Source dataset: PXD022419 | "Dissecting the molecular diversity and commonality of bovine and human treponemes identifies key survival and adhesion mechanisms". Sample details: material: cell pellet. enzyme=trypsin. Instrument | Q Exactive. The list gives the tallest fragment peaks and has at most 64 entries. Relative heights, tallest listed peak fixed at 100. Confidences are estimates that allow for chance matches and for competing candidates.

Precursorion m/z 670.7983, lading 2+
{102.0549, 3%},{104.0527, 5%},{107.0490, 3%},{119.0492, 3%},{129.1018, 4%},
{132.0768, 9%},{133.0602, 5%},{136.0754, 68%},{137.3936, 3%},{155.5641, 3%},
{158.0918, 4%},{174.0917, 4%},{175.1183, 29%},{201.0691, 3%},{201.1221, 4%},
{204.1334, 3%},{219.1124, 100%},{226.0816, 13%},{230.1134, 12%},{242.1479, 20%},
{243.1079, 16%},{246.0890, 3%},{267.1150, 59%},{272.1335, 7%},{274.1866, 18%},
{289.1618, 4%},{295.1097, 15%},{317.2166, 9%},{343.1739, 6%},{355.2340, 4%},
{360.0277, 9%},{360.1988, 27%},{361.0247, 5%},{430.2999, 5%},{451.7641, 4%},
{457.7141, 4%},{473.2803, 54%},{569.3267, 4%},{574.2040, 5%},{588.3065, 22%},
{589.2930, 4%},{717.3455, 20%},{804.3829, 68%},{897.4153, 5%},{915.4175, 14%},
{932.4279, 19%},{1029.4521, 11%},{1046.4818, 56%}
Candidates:
* YMNQSEDIANR (prob. 0.99)
Modified residues: none
Formula: C54H85N17O21S
Error: -0.5 ppm
Matched intensity: 67%
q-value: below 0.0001
Measured neutral mass: 1339.582 Da
Stretches of unproven order: Y1-M2
Peak identities:
m/z 102.0549: imm E
m/z 104.0527: imm M
m/z 136.0754: imm Y
m/z 158.0918: y1-NH3
m/z 175.1183: y1
m/z 243.1079: internal-NQ
m/z 246.0890: internal-MN
m/z 267.1150: a2
m/z 272.1335: y2-NH3
m/z 289.1618: y2
m/z 295.1097: b2
m/z 343.1739: y3-NH3
m/z 360.1988: y3
m/z 457.7141: y8-H2O++
m/z 473.2803: y4
m/z 588.3065: y5
m/z 717.3455: y6
m/z 804.3829: y7
m/z 915.4175: y8-NH3
m/z 932.4279: y8
m/z 1029.4521: y9-NH3
m/z 1046.4818: y9